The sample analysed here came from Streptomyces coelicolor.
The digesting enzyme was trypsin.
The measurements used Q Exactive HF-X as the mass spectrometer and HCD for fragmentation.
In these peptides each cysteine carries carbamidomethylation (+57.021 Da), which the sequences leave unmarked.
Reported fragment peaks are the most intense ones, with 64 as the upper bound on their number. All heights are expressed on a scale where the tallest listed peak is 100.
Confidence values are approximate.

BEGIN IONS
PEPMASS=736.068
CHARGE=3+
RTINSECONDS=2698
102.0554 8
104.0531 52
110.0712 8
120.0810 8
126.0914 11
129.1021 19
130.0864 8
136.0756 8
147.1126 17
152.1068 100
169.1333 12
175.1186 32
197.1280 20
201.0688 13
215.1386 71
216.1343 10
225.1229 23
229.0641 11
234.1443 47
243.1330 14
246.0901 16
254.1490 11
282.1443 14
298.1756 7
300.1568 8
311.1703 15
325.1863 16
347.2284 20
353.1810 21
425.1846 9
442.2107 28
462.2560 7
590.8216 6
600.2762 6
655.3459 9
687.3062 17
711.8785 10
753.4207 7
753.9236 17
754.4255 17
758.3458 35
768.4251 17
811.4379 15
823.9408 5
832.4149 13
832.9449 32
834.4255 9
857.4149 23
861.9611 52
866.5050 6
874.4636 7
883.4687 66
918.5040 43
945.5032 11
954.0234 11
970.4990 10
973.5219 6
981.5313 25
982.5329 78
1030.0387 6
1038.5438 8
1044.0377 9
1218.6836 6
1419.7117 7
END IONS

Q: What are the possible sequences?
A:
1. ELGALTDRPK[+42.0106]LLVASYFDR, 0.99

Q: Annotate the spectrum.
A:
a1	102.0554
imm. F	120.0810
imm. K(ac)-NH3	126.0914
imm. Y	136.0756
y1	175.1186
a2	215.1386
b2-H2O	225.1229
b2	243.1330
b3-H2O	282.1443
b3	300.1568
b4-H2O	353.1810
y4	600.2762
y5	687.3062
y12^2	753.9236
y12^2 13C	754.4255
y6	758.3458
y13^2	811.4379
y7	857.4149
y14^2	861.9611
y15^2	918.5040
y16-NH3^2	945.5032
y16^2	954.0234
y8	970.4990
y17-H2O^2	973.5219
y17^2	982.5329
b11-H2O	1218.6836

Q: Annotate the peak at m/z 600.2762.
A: m/z 600.2762: y4, the last 4 residues (YFDR), charge 1+.

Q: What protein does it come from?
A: 5-methyltetrahydropteroyltriglutamate--homocysteine methyltransferase (metE, Q93J59), residues 237 to 255.

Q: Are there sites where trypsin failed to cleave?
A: No, none.